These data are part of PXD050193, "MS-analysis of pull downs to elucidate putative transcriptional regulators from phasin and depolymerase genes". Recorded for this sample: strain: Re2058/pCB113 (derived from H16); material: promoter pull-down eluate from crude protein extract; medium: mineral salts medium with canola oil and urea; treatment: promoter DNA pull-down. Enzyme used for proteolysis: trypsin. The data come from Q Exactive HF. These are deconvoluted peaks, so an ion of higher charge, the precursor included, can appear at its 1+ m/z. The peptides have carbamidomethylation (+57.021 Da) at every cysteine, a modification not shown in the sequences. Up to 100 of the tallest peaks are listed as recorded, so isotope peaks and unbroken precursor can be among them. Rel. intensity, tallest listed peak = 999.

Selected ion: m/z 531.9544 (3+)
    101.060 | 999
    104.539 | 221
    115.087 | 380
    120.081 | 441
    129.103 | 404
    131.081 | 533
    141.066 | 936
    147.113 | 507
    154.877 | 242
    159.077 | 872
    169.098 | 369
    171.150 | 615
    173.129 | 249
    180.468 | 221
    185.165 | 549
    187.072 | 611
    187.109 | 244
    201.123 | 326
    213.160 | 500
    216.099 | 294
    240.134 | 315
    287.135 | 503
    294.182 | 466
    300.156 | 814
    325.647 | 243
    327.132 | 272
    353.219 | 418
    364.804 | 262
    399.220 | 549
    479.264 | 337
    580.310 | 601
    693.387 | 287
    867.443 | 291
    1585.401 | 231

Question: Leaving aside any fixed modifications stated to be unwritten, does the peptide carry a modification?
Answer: None.

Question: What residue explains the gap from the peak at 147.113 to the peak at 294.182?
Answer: The gap equals 147.069 and corresponds to phenylalanine (F), which has a residue mass of 147.068.

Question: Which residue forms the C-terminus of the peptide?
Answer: Lysine, written K.

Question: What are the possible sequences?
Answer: {"ADLVVSAASSLTNAFK": "high, 99%"}

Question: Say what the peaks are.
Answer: 120.081 [imm(F)], 129.103 [y1-H2O+], 147.113 [y1+], 159.077 [a2+], 169.098 [internal VS-H2O], 173.129 [internal SL-CO], 185.165 [internal LV-CO], 187.072 [b2+], 187.109 [internal VS], 201.123 [internal SL], 213.160 [internal LV], 216.099 [internal TN], 240.134 [y4++], 287.135 [internal TNA], 294.182 [y2+], 300.156 [b3+], 399.220 [b4+], 479.264 [y4+], 580.310 [y5+], 693.387 [y6+]

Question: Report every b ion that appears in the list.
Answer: b2, b3 and b4.